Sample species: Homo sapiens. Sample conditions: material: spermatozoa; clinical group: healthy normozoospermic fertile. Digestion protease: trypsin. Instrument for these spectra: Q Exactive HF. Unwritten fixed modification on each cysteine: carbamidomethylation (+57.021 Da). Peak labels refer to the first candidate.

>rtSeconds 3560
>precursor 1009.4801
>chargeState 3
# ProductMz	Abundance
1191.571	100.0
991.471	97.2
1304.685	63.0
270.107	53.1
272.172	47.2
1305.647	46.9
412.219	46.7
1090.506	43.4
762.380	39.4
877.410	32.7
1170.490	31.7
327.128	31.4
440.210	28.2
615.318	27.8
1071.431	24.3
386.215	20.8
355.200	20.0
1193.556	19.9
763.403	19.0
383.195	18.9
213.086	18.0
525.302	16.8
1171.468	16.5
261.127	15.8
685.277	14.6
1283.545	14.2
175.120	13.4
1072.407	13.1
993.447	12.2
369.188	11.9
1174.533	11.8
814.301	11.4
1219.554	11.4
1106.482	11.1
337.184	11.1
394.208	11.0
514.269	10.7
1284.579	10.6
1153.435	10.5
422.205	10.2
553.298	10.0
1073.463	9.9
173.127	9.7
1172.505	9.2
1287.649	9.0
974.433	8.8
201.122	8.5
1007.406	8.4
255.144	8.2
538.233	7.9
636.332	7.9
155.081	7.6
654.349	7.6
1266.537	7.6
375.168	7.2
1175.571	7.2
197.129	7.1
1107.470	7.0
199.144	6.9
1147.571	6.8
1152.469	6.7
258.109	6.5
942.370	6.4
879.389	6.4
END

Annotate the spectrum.
175.120	y1
272.172	y2
386.215	y3
514.269	y4
615.318	y5
762.380	y6
877.410	y7
991.471	y8
1191.571	y10
1304.685	y11
261.127	b2
375.168	b3
538.233	b4
685.277	b5
814.301	b6
942.370	b7
1071.431	b8
1170.490	b9
1283.545	b10
255.144	y2-NH3
369.188	y3-NH3
974.433	y8-NH3
1174.533	y10-NH3
1287.649	y11-NH3
197.129	b2-CH4SO
1106.482	b9-CH4SO
1152.469	b9-H2O
1153.435	b9-NH3
1266.537	b10-NH3
155.081	int(GP)
173.127	int(TV-CO)
201.122	int(TV)
213.086	int(PD)
258.109	int(EQ)
270.107	int(GPD)
327.128	int(GPDG)
383.195	int(IGPD)

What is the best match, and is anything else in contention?
M[+15.9949]LNYM[+15.9949]EQEVIGPDGIITVNDFTQNPR
How sure: 99%

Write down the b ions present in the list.
b2, b3, b4, b5, b6, b7, b8, b9 and b10.

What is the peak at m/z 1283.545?
m/z 1283.545 represents b10, namely the first 10 residues (MLNYMEQEVI), charge 1+.

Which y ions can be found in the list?
y1, y2, y3, y4, y5, y6, y7, y8, y10 and y11.